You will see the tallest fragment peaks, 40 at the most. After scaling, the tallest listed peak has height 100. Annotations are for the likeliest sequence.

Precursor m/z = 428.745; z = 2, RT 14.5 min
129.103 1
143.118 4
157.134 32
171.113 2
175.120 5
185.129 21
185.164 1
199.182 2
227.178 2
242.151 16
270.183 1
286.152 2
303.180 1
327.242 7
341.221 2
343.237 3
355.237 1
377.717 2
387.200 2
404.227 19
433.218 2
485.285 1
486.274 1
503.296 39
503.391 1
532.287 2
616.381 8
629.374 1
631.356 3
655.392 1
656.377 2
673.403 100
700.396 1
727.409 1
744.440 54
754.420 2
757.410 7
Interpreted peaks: [(343.237, "y3"), (700.396, "y6"), (757.410, "y7"), (129.103, "a2")]
Best match: VGEDLPVK (confidence 0.90)
Calculated mass: 855.4702 Da
Explained intensity: 3%
Backbone bonds with an ion: 3 of 7
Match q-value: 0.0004
Precursor neutral mass: 855.475 Da
Order not shown by the fragments: E3-L5, P6-K8
Likely co-fragmented peptide: ILVVGSGGR, 2+, precursor 429.27. Ions: y1 175.120, b2 227.178, y5 433.218, y6 532.287, y7 631.356, y8 744.440

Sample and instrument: Recorded for this sample: material: cells; genotype: wild type; treatment: electron donor: ethanol; dose: 20 mM; medium: sulfate basal medium with cobalt and vitamin B12; time: mid-exponential phase. Proteolysis was carried out with trypsin. The peptide ions were fragmented by HCD; the mass spectrometer was Orbitrap Exploris 480.